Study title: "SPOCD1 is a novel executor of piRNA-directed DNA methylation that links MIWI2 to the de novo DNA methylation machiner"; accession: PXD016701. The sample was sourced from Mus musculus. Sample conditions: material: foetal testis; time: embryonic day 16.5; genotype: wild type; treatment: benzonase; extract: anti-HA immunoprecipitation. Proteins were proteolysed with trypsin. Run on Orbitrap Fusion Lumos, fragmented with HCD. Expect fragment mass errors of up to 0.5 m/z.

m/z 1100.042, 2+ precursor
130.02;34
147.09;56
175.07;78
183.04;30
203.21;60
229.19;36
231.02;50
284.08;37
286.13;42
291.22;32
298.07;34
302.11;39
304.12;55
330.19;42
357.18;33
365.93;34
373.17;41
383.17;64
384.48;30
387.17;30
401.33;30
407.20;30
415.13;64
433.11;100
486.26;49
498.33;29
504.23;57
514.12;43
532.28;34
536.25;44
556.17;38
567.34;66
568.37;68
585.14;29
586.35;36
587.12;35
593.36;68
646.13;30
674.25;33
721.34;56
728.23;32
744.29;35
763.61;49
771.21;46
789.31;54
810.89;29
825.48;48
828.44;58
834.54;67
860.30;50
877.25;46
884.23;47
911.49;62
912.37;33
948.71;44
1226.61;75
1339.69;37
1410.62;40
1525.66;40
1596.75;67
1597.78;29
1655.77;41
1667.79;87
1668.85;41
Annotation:
mz,ion
373.17,y3 +VVR
536.25,y4 +Y
593.36,y5 +G
721.34,y6 +K
911.49,y7 +W(+3.99)
1226.61,y10 +GEE
1339.69,y11 +L
1410.62,y12 +A
1525.66,y13 +D
763.61,y13^2
1596.75,y14 +A
1667.79,y15 +A
834.54,y15^2
948.71,y17^2 +EV
304.12,b3 +MAT
433.11,b4 +E
532.28,b5 +V
674.25,b7 +AA
789.31,b8 +D
860.30,b9 +A
286.13,b3-18
415.13,b4-18
585.14,b6-18
504.23,a5
646.13,a7
175.07,y1 or a2
912.37,y7+i
1597.78,y14+i
1668.85,y15+i
Candidates, best first:
#1 MATEVAADALGEEW(+3.99)KGYVVR 0.90
Modifications: oxidation to kynurenine on W14 | Formula: C96H151N25O32S | Backbone bonds with an ion: 13 of 19 | Protein match: Small ribosomal subunit protein eS6 (Rps6, P62754) | Protein's organism: Mus musculus | Measured neutral mass: 2198.069 Da